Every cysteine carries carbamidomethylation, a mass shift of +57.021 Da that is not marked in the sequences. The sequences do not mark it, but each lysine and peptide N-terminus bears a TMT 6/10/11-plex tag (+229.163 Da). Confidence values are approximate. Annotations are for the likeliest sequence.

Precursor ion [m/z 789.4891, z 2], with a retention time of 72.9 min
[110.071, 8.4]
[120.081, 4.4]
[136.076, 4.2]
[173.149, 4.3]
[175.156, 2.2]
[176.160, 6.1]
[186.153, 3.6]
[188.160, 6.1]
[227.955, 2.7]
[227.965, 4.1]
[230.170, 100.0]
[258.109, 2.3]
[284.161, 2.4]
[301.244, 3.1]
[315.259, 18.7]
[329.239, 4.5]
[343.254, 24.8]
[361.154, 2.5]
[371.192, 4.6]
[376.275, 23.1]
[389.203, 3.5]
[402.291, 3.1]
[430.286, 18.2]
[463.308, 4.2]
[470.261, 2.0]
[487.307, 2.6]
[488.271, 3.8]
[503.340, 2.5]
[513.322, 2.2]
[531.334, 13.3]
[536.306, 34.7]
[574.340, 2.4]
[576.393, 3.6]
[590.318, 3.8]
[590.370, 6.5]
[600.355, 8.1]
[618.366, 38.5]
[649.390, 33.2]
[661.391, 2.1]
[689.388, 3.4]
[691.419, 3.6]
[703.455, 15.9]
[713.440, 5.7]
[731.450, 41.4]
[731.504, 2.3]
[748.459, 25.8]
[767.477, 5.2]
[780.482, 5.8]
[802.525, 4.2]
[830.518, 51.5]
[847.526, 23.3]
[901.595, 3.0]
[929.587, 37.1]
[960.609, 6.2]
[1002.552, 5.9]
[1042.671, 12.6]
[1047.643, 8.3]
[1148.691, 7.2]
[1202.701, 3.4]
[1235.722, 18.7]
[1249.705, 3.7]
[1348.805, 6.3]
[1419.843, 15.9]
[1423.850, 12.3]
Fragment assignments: {"y1 +K": 376.275, "y2 +C": 536.306, "y3 +L": 649.390, "y4 +V": 748.459, "y5 +V": 847.526, "y6 +I": 960.609, "y7 +S": 1047.643, "y8 +T": 1148.691, "y9 +S": 1235.722, "b1 +L": 343.254, "b2 +S": 430.286, "b3 +T": 531.334, "b4 +S": 618.366, "b5 +I": 731.450, "b6 +V": 830.518, "b7 +V": 929.587, "b8 +L": 1042.671, "b9 +C": 1202.701, "b3-18": 513.322, "b4-18": 600.355, "b5-18": 713.440, "a1": 315.259, "a2": 402.291, "a3": 503.340, "a4": 590.370, "a5": 703.455, "a6": 802.525, "a7": 901.595, "p-18^2": 780.482, "internal STSI": 389.203, "tag ion": 230.170}
Hits:
#1 LSTSIVVLCK | 99%
Mods: only the fixed ones
Matched intensity: 80%
Cleavages seen: 9 of 9
Observed mass: 1576.964 Da
Order not fixed by the main ion series: none

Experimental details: The sample material stems from Drosophila melanogaster. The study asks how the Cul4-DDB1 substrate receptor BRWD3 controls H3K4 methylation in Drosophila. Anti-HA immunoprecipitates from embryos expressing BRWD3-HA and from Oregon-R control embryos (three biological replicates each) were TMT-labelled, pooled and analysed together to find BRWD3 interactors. Conditions of this sample: material: embryos; time: 18-24 h after egg laying; extract: anti-HA immunoprecipitation; mixed conditions: BRWD3-HA IP and Oregon-R control IP, 3 replicates each. The protein sample was treated with trypsin for digestion. The instrument was Orbitrap Fusion, and the fragmentation method was HCD.